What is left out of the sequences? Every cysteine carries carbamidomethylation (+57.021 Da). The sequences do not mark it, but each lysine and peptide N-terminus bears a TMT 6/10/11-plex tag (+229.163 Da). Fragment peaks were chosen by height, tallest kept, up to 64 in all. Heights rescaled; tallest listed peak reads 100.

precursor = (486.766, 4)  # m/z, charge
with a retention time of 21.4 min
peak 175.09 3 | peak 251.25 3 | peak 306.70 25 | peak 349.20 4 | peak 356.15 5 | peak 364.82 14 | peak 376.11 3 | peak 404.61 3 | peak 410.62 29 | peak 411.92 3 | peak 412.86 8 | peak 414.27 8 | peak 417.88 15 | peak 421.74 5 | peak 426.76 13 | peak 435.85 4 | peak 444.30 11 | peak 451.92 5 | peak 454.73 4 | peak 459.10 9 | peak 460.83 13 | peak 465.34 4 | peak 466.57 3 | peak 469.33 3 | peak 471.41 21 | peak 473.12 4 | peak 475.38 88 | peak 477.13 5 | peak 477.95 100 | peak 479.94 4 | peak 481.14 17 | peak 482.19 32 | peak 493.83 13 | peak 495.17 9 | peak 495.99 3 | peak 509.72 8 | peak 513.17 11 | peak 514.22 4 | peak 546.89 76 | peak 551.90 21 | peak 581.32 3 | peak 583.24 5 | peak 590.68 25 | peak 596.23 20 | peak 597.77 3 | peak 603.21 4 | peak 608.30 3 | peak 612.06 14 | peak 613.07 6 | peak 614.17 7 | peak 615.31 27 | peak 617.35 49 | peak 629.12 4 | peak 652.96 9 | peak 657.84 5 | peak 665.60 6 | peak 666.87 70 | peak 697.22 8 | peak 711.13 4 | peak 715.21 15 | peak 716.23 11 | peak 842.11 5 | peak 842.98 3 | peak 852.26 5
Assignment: ALVTTHHLMVHGNER
Chance of being right: 99%
Other contenders: none
PTMs: only the fixed ones
Formula: C81[13C]4H139N26[15N]O23S
Monoisotopic mass: 1943.0362 Da
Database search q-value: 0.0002
From protein: Clathrin coat assembly protein AP180 (Snap91, Q61548)
Position in protein: 78-92
Taxon: Mus musculus
Marked peaks:
peak 175.09 3 [y1] | peak 251.25 3 [none] | peak 306.70 25 [y5²⁺] | peak 349.20 4 [none] | peak 356.15 5 [none] | peak 364.82 14 [y9³⁺] | peak 376.11 3 [none] | peak 404.61 3 [none] | peak 410.62 29 [y10³⁺] | peak 411.92 3 [none] | peak 412.86 8 [none] | peak 414.27 8 [b2] | peak 417.88 15 [y3] | peak 421.74 5 [y7²⁺] | peak 426.76 13 [b6²⁺] | peak 435.85 4 [none] | peak 444.30 11 [y11³⁺] | peak 451.92 5 [none] | peak 454.73 4 [none] | peak 459.10 9 [none] | peak 460.83 13 [none] | peak 465.34 4 [none] | peak 466.57 3 [none] | peak 469.33 3 [none] | peak 471.41 21 [none] | peak 473.12 4 [none] | peak 475.38 88 [y4] | peak 477.13 5 [none] | peak 477.95 100 [y8²⁺ or y12³⁺] | peak 479.94 4 [none] | peak 481.14 17 [none] | peak 482.19 32 [precursor-H2O⁴⁺] | peak 493.83 13 [none] | peak 495.17 9 [b7²⁺ or b3-H2O] | peak 495.99 3 [none] | peak 509.72 8 [b12³⁺] | peak 513.17 11 [b3] | peak 514.22 4 [b3 13C] | peak 546.89 76 [y9²⁺] | peak 551.90 21 [b8²⁺] | peak 581.32 3 [none] | peak 583.24 5 [none] | peak 590.68 25 [b14³⁺] | peak 596.23 20 [b4-H2O] | peak 597.77 3 [none] | peak 603.21 4 [none] | peak 608.30 3 [none] | peak 612.06 14 [y5] | peak 613.07 6 [y5 13C] | peak 614.17 7 [b4] | peak 615.31 27 [y10²⁺] | peak 617.35 49 [b9²⁺] | peak 629.12 4 [none] | peak 652.96 9 [none] | peak 657.84 5 [none] | peak 665.60 6 [y11²⁺] | peak 666.87 70 [b10²⁺] | peak 697.22 8 [b5-H2O] | peak 711.13 4 [y6] | peak 715.21 15 [b5] | peak 716.23 11 [none] | peak 842.11 5 [y7] | peak 842.98 3 [y7 13C] | peak 852.26 5 [b6]

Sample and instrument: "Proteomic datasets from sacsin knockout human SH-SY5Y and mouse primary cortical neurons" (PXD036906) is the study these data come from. Sample species: Mus musculus. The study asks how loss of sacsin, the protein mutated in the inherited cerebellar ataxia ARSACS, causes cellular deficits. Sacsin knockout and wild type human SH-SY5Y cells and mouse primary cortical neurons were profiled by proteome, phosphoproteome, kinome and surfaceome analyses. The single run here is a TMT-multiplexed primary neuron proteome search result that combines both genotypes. The digest was prepared with trypsin. The experiment used CID for fragmentation. Fragment masses are of low resolution, good to about 0.5 m/z.